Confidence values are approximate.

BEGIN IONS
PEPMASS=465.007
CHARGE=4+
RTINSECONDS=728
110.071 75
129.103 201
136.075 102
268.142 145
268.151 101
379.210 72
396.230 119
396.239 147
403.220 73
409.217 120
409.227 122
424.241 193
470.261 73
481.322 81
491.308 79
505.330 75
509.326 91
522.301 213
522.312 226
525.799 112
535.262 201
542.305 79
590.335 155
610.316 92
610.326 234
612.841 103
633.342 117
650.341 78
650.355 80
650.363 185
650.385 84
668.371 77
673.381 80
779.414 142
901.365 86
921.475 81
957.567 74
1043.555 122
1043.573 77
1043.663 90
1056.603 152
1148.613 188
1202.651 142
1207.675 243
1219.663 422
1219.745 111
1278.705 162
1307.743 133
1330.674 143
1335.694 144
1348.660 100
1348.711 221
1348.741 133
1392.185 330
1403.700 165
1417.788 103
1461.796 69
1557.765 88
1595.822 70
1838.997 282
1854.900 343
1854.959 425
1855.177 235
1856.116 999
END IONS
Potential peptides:
  [Gln->pyro-Glu]-QRKLEAARAAEQLRAY: 90%
Elemental formula: C80H133N27O24 | Theoretical neutral mass: 1856.0017 Da | Intensity explained: 36% | Backbone bonds with an ion: 10 of 15 | Source protein: HLA class I histocompatibility antigen, C alpha chain (HLA-C, P10321) | Residues: 168-183 | Neutral mass: 1855.999 Da | Order not fixed by the main ion series: Q1-R2, A7-R8, R14-Y16
Identified fragments:
m/z 136.08: imm(Y)
m/z 268.14: b2
m/z 379.21: b3-NH3
m/z 396.24: b3
m/z 403.22: b11+++
m/z 409.22: y3
m/z 481.32: a4
m/z 491.31: b4-H2O
m/z 509.33: b4
m/z 522.30: y4
m/z 610.33: y11++
m/z 633.34: y5-NH3
m/z 650.36: y5
m/z 668.37: b12++
m/z 779.41: y6
m/z 921.48: y8
m/z 1148.61: y10
m/z 1202.65: y11-NH3
m/z 1207.68: b11
m/z 1219.66: y11
m/z 1307.74: a12
m/z 1330.67: y12-H2O
m/z 1335.69: b12
m/z 1348.71: y12
m/z 1461.80: y13

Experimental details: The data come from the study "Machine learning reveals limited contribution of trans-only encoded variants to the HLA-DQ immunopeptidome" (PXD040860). Origin (species): Homo sapiens. Conditions of this sample: run type: fraction series; strain: IHW09013; material: HLA-homozygous B lymphoblastoid cells; medium: RPMI with 15% fetal bovine serum and sodium pyruvate; extract: HLA-DQ-bound peptides (SPVL3 antibody affinity eluate); fraction: RP-HPLC fraction 20. These peptides were analyzed without prior protease digestion. Mass spectrometer: TripleTOF 5600.